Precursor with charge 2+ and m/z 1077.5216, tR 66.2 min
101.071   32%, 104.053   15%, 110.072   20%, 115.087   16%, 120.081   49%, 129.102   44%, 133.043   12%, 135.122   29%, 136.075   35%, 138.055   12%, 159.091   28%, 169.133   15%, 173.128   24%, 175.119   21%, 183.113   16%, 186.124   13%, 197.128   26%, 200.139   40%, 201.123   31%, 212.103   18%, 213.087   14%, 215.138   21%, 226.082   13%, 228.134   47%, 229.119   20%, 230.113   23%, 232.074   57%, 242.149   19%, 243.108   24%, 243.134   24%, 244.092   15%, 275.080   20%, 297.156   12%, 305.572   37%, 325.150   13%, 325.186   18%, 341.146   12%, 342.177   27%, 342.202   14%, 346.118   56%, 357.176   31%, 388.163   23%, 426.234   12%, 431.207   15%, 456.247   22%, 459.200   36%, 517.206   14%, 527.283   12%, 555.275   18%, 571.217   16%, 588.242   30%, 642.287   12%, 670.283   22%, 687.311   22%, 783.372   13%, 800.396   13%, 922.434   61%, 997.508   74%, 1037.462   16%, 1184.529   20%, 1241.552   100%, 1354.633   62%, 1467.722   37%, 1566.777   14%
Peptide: AC(cam)NLEVILGFDGSRDQNVF (99%)
Modifications: carbamidomethylation on C2 | Molecular formula: C93H144N26O31S | Theoretical neutral mass: 2153.0212 Da | Precursor error: +3.5 ppm | Matched intensity: 49% | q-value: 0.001 | From protein: Collagen alpha-3(VI) chain (Col6a3, E9PWQ3) | Measured neutral mass: 2153.029 Da | Termini: one end was not made by the enzyme
Assignments:
ion	m/z
y11	1241.552
y12	1354.633
y8	922.434
b2	232.074
b3	346.118
immonium F	120.081
y13	1467.722
b4	459.200
immonium Q	101.071
internal-NLE	357.176
b5	588.242
internal-QNV	342.177
internal-C(cam)NL	388.163
b6-NH3	670.283
b6	687.311
internal-NLEV	456.247
y10	1184.529
b5-NH3	571.217
y9	1037.462
a4	431.207
internal-C(cam)NLE	517.206
y14	1566.777
internal-LEV	342.202
b7-NH3	783.372
b7	800.396
immonium C(cam)	133.043

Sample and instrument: Taxonomy: Mus musculus. Sample details: treatment: pulsed SILAC heavy lysine diet. The proteins had been digested by trypsin. Fragmentation technique: HCD.